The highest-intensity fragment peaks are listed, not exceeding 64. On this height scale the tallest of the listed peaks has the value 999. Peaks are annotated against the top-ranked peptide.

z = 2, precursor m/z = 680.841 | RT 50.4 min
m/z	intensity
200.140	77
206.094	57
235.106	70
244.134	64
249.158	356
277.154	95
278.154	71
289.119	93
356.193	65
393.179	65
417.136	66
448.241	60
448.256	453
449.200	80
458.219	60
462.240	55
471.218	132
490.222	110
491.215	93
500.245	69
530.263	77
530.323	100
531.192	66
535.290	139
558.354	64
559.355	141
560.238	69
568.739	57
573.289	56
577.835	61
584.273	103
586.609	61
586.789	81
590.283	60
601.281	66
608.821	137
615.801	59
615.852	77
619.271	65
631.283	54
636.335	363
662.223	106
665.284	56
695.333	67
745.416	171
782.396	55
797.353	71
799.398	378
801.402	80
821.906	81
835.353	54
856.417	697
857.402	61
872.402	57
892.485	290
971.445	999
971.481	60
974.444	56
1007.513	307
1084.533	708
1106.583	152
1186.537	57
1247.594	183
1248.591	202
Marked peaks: 249.16 is a2, 277.15 is b2, 448.26 is y4, 449.20 is internal YLDG, 535.29 is y5, 636.34 is y6, 799.40 is y7, 856.42 is y8, 971.45 is y9, 1084.53 is y10, 1247.59 is y11, 1248.59 is y11+i
Proposed peptides:
- IYLDGYTSPGFK 99%
Elemental formula: C65H93N13O19
Calculated monoisotopic mass: 1359.6711 Da
Share of listed intensity explained: 51%
Order not fixed by the main ion series: P9-K12

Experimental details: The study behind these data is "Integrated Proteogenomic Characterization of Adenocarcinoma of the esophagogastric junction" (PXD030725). This one is from Homo sapiens. The sample: material: esophagogastric junction tissue. The protease here was trypsin. The data come from autoflex.